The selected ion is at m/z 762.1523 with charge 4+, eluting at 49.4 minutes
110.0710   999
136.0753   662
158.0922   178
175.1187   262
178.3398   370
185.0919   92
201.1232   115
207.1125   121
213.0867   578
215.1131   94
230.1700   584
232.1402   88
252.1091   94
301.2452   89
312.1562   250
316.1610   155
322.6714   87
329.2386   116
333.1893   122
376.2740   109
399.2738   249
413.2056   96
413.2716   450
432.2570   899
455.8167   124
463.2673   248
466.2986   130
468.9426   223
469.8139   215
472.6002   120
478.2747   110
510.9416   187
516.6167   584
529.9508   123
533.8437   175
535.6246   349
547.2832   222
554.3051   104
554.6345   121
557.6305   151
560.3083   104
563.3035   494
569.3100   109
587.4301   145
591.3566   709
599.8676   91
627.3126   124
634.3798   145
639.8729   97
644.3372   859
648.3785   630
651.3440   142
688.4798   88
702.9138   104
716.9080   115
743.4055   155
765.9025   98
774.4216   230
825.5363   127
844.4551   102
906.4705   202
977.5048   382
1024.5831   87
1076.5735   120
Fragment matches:
175.1187 y1+ +R
232.1402 y2+ +G
333.1893 y3+ +T
432.2570 y4+ +V
547.2832 y5+ +D
644.3372 y6+ +P
322.6714 y6++
743.4055 y7+ +V
906.4705 y8+ +Y
977.5048 y9+ +A
1076.5735 y10+ +V
587.4301 b1+ +[+229.1629]-K[+229.1629]
688.4798 b2+ +T
825.5363 b3+ +H
413.2716 b3++
469.8139 b4++ +I
533.8437 b5++ +Q
591.3566 b6++ +D
648.3785 b7++ +N
716.9080 b8++ +H
478.2747 b8+++
774.4216 b9++ +D
516.6167 b9+++
535.6246 b10+++ +G
569.3100 b11+++ +T
158.0922 y1-NH3+
215.1131 y2-NH3+
316.1610 y3-NH3+
627.3126 y6-NH3+
765.9025 b9-NH3++
844.4551 b11-H2O++
185.0919 int PD-CO
201.1232 int TV
213.0867 int PD
252.1091 int NH
312.1562 int VPD
413.2056 int PDVT
110.0710 Imm-H
136.0753 Imm-Y
230.1700 tag ion
Putative peptide: [+229.1629]-K[+229.1629]THIQDNHDGTYTVAYVPDVTGR
ID confidence: 99%
Elemental formula: C128[13C]8H211N35[15N]2O42
Calculated monoisotopic mass: 3044.5721 Da
Precursor mass error: +2.6 ppm
Explained intensity: 75%
Species: Homo sapiens
Measured neutral mass: 3044.580 Da

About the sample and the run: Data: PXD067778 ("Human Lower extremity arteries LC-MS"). The sample is from Homo sapiens. Conditions of this sample: material: lower extremity artery. Cleaved with trypsin. Instrument: TripleTOF 5600, HCD.